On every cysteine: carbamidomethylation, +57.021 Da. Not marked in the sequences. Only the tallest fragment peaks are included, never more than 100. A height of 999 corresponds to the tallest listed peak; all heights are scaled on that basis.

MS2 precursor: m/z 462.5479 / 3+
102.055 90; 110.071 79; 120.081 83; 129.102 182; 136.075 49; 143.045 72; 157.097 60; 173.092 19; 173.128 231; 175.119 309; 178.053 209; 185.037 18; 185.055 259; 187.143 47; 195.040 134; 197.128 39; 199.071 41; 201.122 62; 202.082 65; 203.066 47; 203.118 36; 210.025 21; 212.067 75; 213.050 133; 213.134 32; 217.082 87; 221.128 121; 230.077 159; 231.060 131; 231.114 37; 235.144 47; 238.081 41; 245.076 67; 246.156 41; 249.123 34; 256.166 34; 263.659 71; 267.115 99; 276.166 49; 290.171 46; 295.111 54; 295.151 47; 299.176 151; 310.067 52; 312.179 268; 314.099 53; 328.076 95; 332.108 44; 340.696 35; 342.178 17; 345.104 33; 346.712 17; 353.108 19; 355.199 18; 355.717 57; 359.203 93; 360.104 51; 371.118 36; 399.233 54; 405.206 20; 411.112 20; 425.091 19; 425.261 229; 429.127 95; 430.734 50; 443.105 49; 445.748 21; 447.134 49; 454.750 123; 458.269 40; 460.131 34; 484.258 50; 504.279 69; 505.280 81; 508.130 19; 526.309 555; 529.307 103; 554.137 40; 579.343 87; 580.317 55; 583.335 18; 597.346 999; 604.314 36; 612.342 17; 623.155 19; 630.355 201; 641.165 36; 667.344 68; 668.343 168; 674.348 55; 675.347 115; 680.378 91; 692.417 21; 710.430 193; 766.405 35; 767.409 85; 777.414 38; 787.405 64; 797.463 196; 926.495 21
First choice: DNDDESIATIHR
Reliability: 0.99
Modified residues: none
Formula: C55H88N18O24
Precursor error: -0.0 ppm
Matched intensity: 57%
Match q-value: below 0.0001
From protein: Aldo/keto reductase (RAM_04545, A0A9R0U6A4)
Position in protein: 29-40
Observed mass: 1384.622 Da
Stretches of unproven order: D1-N2
Assignments: y1 +R at 175.119; y2 +H at 312.179; y3 +I at 425.261; y3²⁺ at 213.134; y4 +T at 526.309; y4²⁺ at 263.659; y5 +A at 597.346; y5²⁺ at 299.176; y6 +I at 710.430; y6²⁺ at 355.717; y7 +S at 797.463; y7²⁺ at 399.233; y8 +E at 926.495; b2 +DN at 230.077; b3 +D at 345.104; b4 +D at 460.131; y2-NH3 at 295.151; y5-NH3 at 580.317; y5-H2O²⁺ at 290.171; y6-H2O at 692.417; y6-H2O²⁺ at 346.712; y8-H2O²⁺ at 454.750; b2-H2O at 212.067; b2-NH3 at 213.050; b3-NH3 at 328.076; b4-NH3 at 443.105; a2 at 202.082; int AT at 173.092; int SI-CO at 173.128; int ES-H2O at 199.071; int SI at 201.122; int DD-CO at 203.066; int ES at 217.082; int DD at 231.060; int DE at 245.076; int DES-H2O at 314.099; int DES at 332.108; int DDE at 360.104; int DDES at 447.134; immonium E at 102.055; immonium H at 110.071
Apparently also in the isolation window: GVVYVETR [z=2] - b2 at 157.097; b3 at 256.166; y2 at 276.166; y3 at 405.206; y4 at 504.279; y5 at 667.344; y6 at 766.405

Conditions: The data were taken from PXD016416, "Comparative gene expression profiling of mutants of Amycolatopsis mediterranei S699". Sample from Amycolatopsis mediterranei S699. Recorded for this sample: material: cells. Proteins were digested with trypsin. Acquisition instrument: Q Exactive.